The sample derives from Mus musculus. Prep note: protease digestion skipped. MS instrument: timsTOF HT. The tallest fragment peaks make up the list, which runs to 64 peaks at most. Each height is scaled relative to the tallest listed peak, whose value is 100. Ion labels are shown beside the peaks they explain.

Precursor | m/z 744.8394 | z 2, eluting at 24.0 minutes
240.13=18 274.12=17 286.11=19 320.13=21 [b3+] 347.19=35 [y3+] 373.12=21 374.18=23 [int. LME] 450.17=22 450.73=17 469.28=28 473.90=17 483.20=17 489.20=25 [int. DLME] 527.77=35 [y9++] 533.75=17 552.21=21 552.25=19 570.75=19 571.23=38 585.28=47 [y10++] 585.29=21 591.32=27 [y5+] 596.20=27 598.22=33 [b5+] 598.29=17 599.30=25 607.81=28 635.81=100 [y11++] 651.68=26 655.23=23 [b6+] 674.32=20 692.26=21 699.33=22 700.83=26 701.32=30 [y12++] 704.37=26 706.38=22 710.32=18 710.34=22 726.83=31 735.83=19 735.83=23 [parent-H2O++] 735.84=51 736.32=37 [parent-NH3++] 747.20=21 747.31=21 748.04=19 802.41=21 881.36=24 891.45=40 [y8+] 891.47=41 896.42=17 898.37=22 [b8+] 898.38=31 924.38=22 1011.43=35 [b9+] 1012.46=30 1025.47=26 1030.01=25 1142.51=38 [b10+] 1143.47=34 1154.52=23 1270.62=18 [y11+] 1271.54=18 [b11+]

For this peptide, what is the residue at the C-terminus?
Alanine, A.

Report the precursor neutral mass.
Take the m/z, subtract 1.00728, multiply what remains by 2, and you get 1487.664 Da.

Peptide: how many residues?
13 residues.

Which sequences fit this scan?
SMTDYGKDLMEKA
Conf.: 99%

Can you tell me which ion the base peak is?
The annotation at m/z 635.81 is y11++, which stands for the last 11 residues (TDYGKDLMEKA), charge 2+.

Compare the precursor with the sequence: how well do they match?
Error in ppm: +0.4 (calculated m/z 744.8391).